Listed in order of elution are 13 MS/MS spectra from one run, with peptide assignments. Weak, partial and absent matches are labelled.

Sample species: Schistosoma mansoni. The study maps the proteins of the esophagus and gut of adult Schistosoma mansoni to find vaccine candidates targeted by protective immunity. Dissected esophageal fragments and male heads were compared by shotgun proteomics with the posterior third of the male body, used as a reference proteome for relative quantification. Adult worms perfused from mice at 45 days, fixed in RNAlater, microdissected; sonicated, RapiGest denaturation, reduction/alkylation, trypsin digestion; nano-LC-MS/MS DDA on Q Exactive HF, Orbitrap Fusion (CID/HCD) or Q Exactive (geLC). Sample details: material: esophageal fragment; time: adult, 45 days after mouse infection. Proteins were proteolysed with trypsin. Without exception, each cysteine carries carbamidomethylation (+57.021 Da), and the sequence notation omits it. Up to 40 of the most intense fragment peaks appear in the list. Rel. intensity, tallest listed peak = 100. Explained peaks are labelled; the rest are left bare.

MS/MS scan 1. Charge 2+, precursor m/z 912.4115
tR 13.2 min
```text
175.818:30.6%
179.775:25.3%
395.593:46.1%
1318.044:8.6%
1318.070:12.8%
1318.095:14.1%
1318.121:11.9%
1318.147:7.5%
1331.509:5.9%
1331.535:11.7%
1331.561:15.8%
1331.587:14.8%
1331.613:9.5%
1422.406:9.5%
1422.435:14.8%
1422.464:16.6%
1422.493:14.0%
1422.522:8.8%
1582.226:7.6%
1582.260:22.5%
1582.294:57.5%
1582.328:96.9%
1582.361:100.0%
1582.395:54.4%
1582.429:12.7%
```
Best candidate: unknown

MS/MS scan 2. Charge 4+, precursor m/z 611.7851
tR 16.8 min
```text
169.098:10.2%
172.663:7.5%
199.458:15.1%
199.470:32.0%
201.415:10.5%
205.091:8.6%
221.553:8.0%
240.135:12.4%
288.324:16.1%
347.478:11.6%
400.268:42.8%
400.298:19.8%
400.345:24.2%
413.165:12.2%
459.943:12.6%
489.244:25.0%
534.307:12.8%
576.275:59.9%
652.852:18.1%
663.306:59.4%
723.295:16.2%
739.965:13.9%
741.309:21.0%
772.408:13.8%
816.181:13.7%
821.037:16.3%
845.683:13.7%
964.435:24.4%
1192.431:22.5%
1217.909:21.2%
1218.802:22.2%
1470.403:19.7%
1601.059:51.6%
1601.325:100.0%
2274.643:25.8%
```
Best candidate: not identified

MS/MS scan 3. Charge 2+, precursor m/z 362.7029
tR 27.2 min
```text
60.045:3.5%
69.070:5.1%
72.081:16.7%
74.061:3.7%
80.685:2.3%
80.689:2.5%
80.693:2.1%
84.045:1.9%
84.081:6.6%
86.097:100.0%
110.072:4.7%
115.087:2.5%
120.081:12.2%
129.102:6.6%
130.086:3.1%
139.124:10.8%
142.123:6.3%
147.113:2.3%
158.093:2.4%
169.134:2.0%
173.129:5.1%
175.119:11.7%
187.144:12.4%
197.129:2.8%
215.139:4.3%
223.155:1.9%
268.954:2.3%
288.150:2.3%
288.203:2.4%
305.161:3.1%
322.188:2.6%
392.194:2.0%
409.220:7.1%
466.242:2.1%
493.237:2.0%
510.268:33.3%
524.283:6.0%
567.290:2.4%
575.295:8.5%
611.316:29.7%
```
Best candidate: no reliable match

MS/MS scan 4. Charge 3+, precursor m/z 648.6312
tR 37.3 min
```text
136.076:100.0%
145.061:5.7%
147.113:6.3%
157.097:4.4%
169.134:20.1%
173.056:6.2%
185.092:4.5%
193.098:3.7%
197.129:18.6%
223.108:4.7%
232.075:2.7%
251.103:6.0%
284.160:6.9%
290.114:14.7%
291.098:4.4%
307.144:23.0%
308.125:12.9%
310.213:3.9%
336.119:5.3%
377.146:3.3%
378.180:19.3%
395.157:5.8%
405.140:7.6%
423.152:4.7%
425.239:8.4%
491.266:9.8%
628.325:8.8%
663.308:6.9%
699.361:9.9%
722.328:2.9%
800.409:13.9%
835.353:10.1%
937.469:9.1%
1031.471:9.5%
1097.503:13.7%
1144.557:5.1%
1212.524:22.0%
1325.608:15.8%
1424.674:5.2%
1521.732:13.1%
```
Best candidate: no confident match

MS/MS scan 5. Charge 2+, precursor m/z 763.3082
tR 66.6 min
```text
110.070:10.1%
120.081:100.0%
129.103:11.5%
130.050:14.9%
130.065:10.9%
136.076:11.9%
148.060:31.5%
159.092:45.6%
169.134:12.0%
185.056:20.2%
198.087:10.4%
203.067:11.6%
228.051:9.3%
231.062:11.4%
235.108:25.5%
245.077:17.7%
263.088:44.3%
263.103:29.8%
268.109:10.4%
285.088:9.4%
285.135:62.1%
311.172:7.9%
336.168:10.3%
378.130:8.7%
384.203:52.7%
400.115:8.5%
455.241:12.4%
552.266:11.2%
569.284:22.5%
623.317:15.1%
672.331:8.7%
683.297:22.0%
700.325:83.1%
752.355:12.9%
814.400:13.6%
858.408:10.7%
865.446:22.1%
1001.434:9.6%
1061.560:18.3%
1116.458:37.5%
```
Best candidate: no peptide assigned

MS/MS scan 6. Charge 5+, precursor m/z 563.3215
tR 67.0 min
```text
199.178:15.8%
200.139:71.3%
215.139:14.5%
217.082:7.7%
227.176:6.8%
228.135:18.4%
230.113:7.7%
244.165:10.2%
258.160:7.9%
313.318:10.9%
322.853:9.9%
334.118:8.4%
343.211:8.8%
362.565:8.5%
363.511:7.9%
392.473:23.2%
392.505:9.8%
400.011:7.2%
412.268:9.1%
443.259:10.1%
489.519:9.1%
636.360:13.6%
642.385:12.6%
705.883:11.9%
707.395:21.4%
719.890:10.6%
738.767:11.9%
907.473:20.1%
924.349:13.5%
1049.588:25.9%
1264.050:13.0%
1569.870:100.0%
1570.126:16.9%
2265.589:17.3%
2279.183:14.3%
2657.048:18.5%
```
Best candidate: unassigned

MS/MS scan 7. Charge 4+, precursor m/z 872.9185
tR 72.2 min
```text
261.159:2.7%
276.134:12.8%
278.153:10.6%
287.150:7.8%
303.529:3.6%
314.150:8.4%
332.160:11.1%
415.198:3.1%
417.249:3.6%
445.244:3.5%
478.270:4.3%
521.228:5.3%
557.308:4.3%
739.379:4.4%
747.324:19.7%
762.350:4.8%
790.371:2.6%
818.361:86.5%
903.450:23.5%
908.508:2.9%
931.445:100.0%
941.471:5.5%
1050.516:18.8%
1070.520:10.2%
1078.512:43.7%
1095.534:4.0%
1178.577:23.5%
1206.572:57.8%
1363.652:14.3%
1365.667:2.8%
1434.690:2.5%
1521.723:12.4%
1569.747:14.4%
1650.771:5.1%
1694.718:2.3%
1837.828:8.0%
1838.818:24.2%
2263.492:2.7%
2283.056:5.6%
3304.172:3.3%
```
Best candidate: none found

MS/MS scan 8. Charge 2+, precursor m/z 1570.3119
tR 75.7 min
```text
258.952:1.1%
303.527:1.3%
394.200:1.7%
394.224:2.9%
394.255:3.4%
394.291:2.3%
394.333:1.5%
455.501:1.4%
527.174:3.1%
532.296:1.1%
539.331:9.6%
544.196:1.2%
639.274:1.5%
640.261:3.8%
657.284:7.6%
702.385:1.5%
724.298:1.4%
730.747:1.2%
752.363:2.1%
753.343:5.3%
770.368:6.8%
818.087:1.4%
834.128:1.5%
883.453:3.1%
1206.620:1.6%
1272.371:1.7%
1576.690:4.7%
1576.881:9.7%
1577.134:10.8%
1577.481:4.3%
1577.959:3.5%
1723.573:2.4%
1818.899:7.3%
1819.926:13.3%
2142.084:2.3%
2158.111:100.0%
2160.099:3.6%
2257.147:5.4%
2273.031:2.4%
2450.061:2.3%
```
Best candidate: unidentified

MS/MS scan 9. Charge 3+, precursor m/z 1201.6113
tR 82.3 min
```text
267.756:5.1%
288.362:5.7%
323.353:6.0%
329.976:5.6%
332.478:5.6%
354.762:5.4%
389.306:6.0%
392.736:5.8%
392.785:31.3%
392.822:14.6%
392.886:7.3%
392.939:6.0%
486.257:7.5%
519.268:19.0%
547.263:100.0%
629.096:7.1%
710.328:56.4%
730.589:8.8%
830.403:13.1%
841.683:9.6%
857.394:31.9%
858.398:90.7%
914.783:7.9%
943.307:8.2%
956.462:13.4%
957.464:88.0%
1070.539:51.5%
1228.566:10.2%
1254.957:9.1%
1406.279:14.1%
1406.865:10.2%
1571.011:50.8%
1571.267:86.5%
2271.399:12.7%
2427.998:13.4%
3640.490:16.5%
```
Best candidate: unassigned

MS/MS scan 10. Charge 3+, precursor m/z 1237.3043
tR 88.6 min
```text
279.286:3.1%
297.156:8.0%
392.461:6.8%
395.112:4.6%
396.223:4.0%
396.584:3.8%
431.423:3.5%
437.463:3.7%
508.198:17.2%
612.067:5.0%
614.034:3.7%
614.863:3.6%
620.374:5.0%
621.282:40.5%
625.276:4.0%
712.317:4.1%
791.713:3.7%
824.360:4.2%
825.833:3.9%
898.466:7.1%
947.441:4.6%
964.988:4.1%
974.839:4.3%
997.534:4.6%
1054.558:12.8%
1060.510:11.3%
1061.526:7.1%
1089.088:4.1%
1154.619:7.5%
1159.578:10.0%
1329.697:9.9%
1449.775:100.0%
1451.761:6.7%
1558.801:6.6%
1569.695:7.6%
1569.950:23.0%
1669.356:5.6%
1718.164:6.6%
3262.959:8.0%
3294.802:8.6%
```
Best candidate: unknown

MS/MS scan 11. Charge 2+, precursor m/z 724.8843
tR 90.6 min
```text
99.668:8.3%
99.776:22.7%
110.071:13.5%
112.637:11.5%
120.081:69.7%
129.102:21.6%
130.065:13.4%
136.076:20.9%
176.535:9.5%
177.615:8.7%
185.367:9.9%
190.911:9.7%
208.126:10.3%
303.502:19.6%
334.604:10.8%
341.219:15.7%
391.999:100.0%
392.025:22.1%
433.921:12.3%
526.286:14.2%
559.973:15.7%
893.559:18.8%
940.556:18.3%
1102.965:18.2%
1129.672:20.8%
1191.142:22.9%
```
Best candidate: not identified

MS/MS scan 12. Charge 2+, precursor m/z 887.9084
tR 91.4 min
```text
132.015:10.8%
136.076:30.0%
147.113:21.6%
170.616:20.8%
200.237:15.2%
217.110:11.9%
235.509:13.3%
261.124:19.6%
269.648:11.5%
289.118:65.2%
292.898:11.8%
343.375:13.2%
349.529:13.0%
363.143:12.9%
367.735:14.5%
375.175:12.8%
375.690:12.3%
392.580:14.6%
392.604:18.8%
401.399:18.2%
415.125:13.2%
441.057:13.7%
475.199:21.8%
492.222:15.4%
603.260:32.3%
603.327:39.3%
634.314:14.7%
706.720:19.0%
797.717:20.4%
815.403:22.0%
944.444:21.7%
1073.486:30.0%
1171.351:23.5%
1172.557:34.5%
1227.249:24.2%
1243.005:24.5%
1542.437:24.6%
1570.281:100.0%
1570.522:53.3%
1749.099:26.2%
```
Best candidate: no reliable match

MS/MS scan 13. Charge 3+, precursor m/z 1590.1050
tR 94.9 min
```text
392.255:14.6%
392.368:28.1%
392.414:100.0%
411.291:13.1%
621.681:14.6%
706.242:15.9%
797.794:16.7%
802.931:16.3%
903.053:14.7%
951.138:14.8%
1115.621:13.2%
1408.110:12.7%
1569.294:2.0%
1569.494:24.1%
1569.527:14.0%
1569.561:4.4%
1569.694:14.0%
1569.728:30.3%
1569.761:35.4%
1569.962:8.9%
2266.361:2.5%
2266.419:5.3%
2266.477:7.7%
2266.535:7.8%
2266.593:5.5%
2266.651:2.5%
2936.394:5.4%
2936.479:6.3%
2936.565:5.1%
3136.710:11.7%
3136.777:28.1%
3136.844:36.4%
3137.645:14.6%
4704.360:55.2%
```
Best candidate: no confident match